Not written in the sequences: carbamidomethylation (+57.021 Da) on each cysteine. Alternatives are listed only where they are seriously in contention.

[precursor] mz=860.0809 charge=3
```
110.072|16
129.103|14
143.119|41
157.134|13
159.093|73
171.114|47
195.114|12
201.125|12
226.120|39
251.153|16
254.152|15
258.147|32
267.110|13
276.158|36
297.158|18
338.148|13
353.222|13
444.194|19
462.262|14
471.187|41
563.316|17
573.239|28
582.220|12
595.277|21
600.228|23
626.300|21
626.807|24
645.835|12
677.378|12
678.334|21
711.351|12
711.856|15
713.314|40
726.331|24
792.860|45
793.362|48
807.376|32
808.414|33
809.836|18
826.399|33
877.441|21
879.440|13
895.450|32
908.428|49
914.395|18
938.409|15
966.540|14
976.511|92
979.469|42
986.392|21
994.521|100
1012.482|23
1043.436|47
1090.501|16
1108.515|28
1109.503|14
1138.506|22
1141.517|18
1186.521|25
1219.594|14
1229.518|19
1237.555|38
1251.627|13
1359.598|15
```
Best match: ALQLNHMSVPQAM[+15.9949]EWLIEHAED
How sure: 99%
PTMs: oxidation on M13; Theoretical neutral mass: 2577.1992 Da; Explained intensity: 46%; Backbone bonds with an ion: 12 of 21; Taxon: Homo sapiens; Order not shown by the fragments: A1-H6, P10-Q11, H19-D22
Fragment ions:
mz,ion
471.187,y4
600.228,y5
713.314,y6
826.399,y7
1012.482,y8
1141.517,y9
1359.598,y11
792.860,y13^2
677.378,b6
808.414,b7
895.450,b8
994.521,b9
645.835,b12^2
582.220,y5-H2O
877.441,b8-H2O
976.511,b9-H2O
157.134,a2
297.158,int PQA
338.148,int EHA
444.194,int PQAM[+15.9949]
573.239,int PQAM[+15.9949]E
110.072,imm H
159.093,imm W
793.362,y13^2+i

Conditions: Organism of origin: Homo sapiens. The method of fragmentation was HCD.